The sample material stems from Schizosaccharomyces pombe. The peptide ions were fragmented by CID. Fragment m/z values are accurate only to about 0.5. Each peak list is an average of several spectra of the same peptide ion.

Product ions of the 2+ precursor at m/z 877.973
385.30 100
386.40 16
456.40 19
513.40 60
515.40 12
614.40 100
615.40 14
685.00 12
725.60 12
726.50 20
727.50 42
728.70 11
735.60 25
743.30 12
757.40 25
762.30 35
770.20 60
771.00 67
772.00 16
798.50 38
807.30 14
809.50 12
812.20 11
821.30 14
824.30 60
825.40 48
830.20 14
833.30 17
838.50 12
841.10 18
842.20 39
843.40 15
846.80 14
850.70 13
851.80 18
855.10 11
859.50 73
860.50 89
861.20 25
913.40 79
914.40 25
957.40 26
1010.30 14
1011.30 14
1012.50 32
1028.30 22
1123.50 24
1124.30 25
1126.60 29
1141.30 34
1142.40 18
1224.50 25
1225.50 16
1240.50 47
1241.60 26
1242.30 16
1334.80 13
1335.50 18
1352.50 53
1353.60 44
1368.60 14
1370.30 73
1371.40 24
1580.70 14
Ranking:
  ITATQNNVDALTGAPIR (99%)
Mods: none | Formula: C74H127N23O26 | Matched intensity: 56% | Bonds covered: 15 of 16 | Order not fixed by the main ion series: P15-I16
Labelled peaks: 385.30 is y3, 386.40 is y3 isotope, 456.40 is y4, 513.40 is y5, 515.40 is b5, 614.40 is y6, 615.40 is y6 isotope, 685.00 is y13 2+, 726.50 is y14-H2O 2+ or b7-NH3, 727.50 is y7, 735.60 is y14 2+, 743.30 is b7, 771.00 is y15 2+, 798.50 is y8, 821.30 is y16 2+, 824.30 is b8-H2O, 842.20 is b8, 913.40 is y9, 914.40 is y9 isotope, 957.40 is b9, 1010.30 is b10-H2O, 1011.30 is b10-NH3, 1012.50 is y10, 1028.30 is b10, 1123.50 is b11-H2O, 1126.60 is y11, 1141.30 is b11, 1142.40 is b11 isotope, 1224.50 is b12-H2O, 1240.50 is y12, 1241.60 is y12 isotope, 1368.60 is y13, 1580.70 is b16